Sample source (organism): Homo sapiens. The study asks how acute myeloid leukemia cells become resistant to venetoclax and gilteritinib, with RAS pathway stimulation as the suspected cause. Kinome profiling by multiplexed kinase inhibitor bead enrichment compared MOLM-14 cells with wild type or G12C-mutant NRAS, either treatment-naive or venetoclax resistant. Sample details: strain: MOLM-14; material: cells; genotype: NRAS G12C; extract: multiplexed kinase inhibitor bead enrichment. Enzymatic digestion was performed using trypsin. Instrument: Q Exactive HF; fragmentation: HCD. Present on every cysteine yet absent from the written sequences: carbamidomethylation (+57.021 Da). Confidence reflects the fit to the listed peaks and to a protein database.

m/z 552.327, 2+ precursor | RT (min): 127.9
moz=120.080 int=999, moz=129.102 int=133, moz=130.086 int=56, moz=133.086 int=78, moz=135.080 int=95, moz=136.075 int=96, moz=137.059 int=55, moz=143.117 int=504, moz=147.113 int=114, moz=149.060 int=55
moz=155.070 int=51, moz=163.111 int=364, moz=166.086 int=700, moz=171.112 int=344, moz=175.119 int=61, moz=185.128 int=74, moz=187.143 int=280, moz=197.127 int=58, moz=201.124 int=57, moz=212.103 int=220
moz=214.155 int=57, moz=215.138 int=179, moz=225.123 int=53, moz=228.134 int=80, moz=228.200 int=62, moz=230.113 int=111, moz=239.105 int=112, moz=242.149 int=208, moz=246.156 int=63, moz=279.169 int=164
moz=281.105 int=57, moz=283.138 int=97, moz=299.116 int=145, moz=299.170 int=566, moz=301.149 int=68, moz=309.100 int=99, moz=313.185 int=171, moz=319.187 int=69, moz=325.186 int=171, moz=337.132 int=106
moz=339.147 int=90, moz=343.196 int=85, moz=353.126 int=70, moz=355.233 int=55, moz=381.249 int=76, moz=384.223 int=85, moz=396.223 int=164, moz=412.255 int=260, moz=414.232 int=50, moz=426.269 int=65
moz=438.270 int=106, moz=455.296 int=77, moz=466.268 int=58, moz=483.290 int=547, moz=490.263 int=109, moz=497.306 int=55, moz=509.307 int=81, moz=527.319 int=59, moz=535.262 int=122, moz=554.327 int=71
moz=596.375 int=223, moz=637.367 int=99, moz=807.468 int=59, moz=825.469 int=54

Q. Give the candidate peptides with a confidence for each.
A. AVQLAIQTLF [99%]

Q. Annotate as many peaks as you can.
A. 120.080 immonium F; 143.117 a2; 166.086 y1; 171.112 b2; 185.128 int(LA); 187.143 int(TL-28); 197.127 int(TL-18); 212.103 int(QT-18); 214.155 int(QL-28); 215.138 int(TL); 228.134 int(VQ); 230.113 int(QT); 242.149 int(QL); 279.169 y2; 299.170 b3; 313.185 int(QLA); 325.186 int(IQT-18); 343.196 int(IQT); 412.255 b4; 414.232 int(AIQT); 426.269 int(QLAI); 455.296 a5; 466.268 b5-17; 483.290 b5; 490.263 y4-18; 596.375 b6; 807.468 b8-18

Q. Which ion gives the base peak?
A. m/z 120.080 corresponds to immonium F, i.e. the immonium ion of phenylalanine.